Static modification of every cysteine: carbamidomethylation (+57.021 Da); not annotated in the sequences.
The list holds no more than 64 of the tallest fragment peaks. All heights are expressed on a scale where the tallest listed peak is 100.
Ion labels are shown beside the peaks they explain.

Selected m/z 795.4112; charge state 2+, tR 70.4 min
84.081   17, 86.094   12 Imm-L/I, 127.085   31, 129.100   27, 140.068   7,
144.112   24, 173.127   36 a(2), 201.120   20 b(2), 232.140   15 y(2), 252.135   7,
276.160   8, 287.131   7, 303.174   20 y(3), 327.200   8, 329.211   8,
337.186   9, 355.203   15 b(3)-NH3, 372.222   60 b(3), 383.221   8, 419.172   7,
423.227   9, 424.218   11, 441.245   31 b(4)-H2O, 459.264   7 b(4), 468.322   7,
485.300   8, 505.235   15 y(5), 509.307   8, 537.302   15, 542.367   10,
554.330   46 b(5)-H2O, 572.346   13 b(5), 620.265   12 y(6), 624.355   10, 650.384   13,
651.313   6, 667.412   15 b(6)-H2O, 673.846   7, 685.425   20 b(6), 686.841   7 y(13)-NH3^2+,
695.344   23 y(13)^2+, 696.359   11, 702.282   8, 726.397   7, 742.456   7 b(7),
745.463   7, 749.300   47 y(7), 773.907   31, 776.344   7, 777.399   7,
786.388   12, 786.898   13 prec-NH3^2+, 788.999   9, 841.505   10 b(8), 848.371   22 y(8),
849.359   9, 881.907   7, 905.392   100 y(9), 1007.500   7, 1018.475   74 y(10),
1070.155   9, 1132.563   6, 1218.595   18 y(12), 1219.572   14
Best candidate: SLK(+43.01)SILGVEDSDAGR
Confidence: 70%
Other candidates: (+43.01)-SLKSILGVEDSDAGR - 20%
The peaks do not settle the modification site.
Protein match: A-type ATP synthase subunit I (atpI, I3R1C6)

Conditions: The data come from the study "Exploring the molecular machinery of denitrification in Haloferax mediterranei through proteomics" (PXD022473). Species sampled: Haloferax mediterranei ATCC 33500. The sample: strain: R-4 (ATCC 33500); material: membrane fraction (detergent micelles); genotype: wild type; treatment: anaerobic with 50 mM nitrate (denitrifying); time: 6 days anaerobic incubation; medium: 20% salt water with 0.5% yeast extract; extract: Triton X-100 solubilised membrane proteins; method: reversed-phase peptide LC, positive ESI QTOF, Auto MS/MS. Proteins were cut into peptides with trypsin. Precursors were fragmented using CID.